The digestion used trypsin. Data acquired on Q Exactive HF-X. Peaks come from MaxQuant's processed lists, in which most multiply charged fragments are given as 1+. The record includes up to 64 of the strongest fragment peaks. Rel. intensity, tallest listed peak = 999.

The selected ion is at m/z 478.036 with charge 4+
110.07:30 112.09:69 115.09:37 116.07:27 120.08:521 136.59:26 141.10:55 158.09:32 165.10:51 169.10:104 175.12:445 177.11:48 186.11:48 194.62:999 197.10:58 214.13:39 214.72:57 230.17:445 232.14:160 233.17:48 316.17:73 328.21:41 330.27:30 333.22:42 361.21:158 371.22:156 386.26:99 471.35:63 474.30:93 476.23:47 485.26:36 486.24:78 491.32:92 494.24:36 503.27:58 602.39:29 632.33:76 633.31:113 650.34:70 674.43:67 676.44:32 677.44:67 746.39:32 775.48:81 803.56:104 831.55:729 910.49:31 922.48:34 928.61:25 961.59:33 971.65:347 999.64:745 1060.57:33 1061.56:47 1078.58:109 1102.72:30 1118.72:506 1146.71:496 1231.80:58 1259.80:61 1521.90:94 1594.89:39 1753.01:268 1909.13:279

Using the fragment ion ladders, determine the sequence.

For precursor m/z 478.036 and charge 4+: neutral mass 1908.115 Da.

For the y series, read from the C-terminus and start from water plus a proton (19.018):
y1 175.12: +156.10 = R
y? 503.27: +328.15 = an unresolved gap
y? 650.34: +147.07 = F
y? 910.49: +260.15 = a mass that would fit F + L/I
y? 1078.58: +168.09 = a mass that would fit A + P
From the end of the y ladder to the whole peptide (MH+): 830.54 = an unresolved gap

b-ion ladder, read starting at the N-terminus, from a single proton (1.007):
b1 361.21: +360.20 = M with the terminal +229.16
b2 474.30: +113.09 = L/I
b3 831.55: +357.25 = K(+229.16)
b4 928.61: +97.06 = P
b5 999.64: +71.03 = A
b6 1146.71: +147.07 = F
b7 1259.80: +113.09 = L/I
b9 1521.90: +262.10 = a mass that would fit D + F, or M + M
From: last b ion; to: whole peptide (MH+ - H2O); difference: 369.21 = an unresolved gap

Across the two ladders, b 1521.90 to the complement of y 503.27: 115.04 = D
Across the two ladders, b 1521.90 to the complement of y 175.12: 213.11 = a mass that would fit G + R, or N + V

That gives [TMT6plex]-MLK[TMT6plex]PAFLFD[213.11]R; these steps do not settle the rest. L = Leu or Ile.

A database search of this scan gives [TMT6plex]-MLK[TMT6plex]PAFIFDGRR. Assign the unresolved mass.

GR accounts for the 213.11 gap (calc. 213.123).
Its calculated mass is 1908.117 Da, and the precursor gives 1908.115.

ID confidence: secure, 99%
Identified fragments:
112.09,imm(R-NH3)
120.08,imm(F)
141.10,internal PA-CO
158.09,y1-NH3+
169.10,internal PA
175.12,y1+
186.11,y3-NH3++
194.62,y3++
214.13,internal GR
230.17,intact tag
316.17,internal PAF
333.22,a1+
361.21,b1+
371.22,y3-NH3+
471.35,internal LK[TMT6plex]
474.30,b2+
476.23,internal FDGR
485.26,y4-H2O+
486.24,y4-NH3+
491.32,b5-H2O++
503.27,y4+
632.33,y5-H2O+
633.31,y5-NH3+
650.34,y5+
746.39,y6-NH3+
803.56,a3+
831.55,b3+
910.49,y7+
928.61,b4+
971.65,a5+
999.64,b5+
1060.57,y9-H2O+
1061.56,y9-NH3+
1078.58,y9+
1118.72,a6+
1146.71,b6+
1231.80,a7+
1259.80,b7+
1521.90,b9+
1909.13,parent+